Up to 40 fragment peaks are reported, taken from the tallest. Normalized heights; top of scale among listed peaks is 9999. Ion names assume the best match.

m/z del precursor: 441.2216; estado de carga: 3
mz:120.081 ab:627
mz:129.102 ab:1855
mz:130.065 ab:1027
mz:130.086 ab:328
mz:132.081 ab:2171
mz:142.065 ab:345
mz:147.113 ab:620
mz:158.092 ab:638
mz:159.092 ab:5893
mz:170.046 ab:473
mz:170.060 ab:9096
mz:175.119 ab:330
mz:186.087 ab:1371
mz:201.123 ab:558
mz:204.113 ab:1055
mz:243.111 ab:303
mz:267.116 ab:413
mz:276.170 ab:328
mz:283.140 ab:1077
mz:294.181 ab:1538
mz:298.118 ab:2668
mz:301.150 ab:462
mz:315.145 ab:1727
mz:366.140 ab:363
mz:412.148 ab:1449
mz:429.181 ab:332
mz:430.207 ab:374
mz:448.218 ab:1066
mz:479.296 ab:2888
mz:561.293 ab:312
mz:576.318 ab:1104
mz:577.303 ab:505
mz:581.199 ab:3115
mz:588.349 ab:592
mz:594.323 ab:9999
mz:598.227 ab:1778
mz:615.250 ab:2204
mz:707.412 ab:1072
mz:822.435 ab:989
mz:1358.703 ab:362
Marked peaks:
  120.081 imm F
  129.102 y1-H2O
  130.086 y1-NH3
  147.113 y1
  158.092 internal-NA-CO
  159.092 imm W
  186.087 internal-NA
  276.170 y2-H2O
  294.181 y2
  298.118 b2-NH3
  301.150 internal-N[+0.9840]GK
  315.145 b2
  448.218 internal-N[+0.9840]GKF
  479.296 y4
  577.303 y5-NH3
  594.323 y5
  598.227 b5-NH3
  615.250 b5
  707.412 y6
  822.435 y7
Rank 1: WQNADLN[+0.9840]GKFK - 0.99
Mods: deamidation on N7; Elemental formula: C60H88N16O18; Monoisotopic mass: 1320.6463 Da; Mass error: -2.5 ppm; Backbone bonds with an ion: 7 of 10; Measured neutral mass: 1320.643 Da

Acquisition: This one is from Homo sapiens. The peptides come from proteins digested with trypsin. Fragmentation = HCD.